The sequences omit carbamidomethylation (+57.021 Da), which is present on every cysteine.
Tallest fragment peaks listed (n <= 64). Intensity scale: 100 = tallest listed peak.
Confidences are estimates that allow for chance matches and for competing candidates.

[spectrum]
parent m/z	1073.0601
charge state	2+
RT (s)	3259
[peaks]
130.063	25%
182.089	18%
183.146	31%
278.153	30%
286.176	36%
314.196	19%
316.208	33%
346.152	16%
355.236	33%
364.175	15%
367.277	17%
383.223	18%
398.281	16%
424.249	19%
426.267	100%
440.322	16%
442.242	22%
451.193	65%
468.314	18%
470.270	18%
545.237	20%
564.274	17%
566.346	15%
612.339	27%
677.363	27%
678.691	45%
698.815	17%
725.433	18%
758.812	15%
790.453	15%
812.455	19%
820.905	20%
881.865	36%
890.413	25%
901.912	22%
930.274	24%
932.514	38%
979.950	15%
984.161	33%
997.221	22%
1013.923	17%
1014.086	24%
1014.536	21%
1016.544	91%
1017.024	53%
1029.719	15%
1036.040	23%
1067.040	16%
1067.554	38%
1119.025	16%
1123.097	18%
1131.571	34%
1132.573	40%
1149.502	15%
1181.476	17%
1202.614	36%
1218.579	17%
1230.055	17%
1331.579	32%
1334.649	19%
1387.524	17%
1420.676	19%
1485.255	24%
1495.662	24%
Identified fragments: y3-H2O = 346.152; b4 = 355.236; a5 = 440.322; internal AIAW = 442.242; y4 = 451.193; b5 = 468.314; y5 = 564.274; y6 = 677.363; b7 = 725.433; y7 = 790.453; b8 = 812.455; b10 = 1014.536; y9 = 1016.544; y19-NH3^2+ = 1036.040; y10 = 1131.571; y10 M+1 = 1132.573; y11 = 1202.614; y13 = 1420.676
Best match: GILAIAWSMADPELLLSCGK
Match probability: 0.99
Mods: only the fixed ones; Calculated monoisotopic mass: 2144.1010 Da; Error: +2.2 ppm; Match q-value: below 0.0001; From protein: Protein transport protein Sec31A (SEC31A, O94979); Species: Homo sapiens; Order not fixed by the main ion series: G1-A4, A6-W7, P12-E13, S17-K20

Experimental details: Organism of origin: Homo sapiens. Sample conditions: strain: HepaRG; material: differentiated HepaRG cells. enzyme=trypsin. The instrument in this experiment was 6550 iFunnel Q-TOF LC/MS.